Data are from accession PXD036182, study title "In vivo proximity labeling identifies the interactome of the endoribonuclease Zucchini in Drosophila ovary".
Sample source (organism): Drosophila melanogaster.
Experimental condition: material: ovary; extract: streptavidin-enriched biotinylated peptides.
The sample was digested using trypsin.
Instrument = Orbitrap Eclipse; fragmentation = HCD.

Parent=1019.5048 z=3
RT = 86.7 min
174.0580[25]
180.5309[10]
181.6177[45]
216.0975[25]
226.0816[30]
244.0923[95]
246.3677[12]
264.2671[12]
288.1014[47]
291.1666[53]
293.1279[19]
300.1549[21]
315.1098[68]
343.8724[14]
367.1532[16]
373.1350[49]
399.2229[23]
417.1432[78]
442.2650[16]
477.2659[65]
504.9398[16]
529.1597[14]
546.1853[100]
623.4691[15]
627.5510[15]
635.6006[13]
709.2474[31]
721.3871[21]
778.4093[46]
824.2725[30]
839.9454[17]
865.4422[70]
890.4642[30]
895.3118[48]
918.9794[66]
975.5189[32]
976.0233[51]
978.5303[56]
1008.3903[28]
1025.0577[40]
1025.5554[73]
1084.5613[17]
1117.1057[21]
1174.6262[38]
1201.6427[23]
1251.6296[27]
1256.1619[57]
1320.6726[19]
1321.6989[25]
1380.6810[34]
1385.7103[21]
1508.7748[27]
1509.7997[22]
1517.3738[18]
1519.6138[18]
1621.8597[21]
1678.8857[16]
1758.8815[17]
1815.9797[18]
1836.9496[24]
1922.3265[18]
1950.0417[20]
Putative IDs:
  [Acetyl]-MNEEYDAIVLGTGLKEC[Carbamidomethyl]ILSGMLSVSGK (confidence 99%)
Elemental formula: C131H218N32O45S3
Bonds covered: 22 of 27
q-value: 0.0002
Protein match: Rab GDP dissociation inhibitor (Gdi, Q9VLB7)
Precursor neutral mass: 3055.493 Da
Stretches of unproven order: C17-I18, M22-L23, S24-V25, S26-K28
Peak identities:
174.0580[25] (b1)
180.5309[10] (n/a)
181.6177[45] (n/a)
216.0975[25] (internal GTG)
226.0816[30] (internal NE-H2O)
244.0923[95] (internal NE)
246.3677[12] (n/a)
264.2671[12] (n/a)
288.1014[47] (b2)
291.1666[53] (y3)
293.1279[19] (n/a)
300.1549[21] (internal DAI)
315.1098[68] (n/a)
343.8724[14] (n/a)
367.1532[16] (n/a)
373.1350[49] (internal NEE)
399.2229[23] (internal DAIV)
417.1432[78] (b3)
442.2650[16] (n/a)
477.2659[65] (y5)
504.9398[16] (n/a)
529.1597[14] (b4-NH3)
546.1853[100] (b4)
623.4691[15] (n/a)
627.5510[15] (n/a)
635.6006[13] (n/a)
709.2474[31] (b5)
721.3871[21] (y7)
778.4093[46] (y8)
824.2725[30] (b6)
839.9454[17] (y16++)
865.4422[70] (y9)
890.4642[30] (y17++)
895.3118[48] (b7)
918.9794[66] (y18++)
975.5189[32] (y19++)
976.0233[51] (y19++ M+1)
978.5303[56] (y10)
1008.3903[28] (b8)
1025.0577[40] (y20++)
1025.5554[73] (y20++ M+1)
1084.5613[17] (n/a)
1117.1057[21] (y22++)
1174.6262[38] (y23++)
1201.6427[23] (n/a)
1251.6296[27] (y12)
1256.1619[57] (y24++)
1320.6726[19] (y25++)
1321.6989[25] (n/a)
1380.6810[34] (y13)
1385.7103[21] (n/a)
1508.7748[27] (y14)
1509.7997[22] (n/a)
1517.3738[18] (n/a)
1519.6138[18] (n/a)
1621.8597[21] (y15)
1678.8857[16] (y16)
1758.8815[17] (n/a)
1815.9797[18] (n/a)
1836.9496[24] (y18)
1922.3265[18] (n/a)
1950.0417[20] (y19)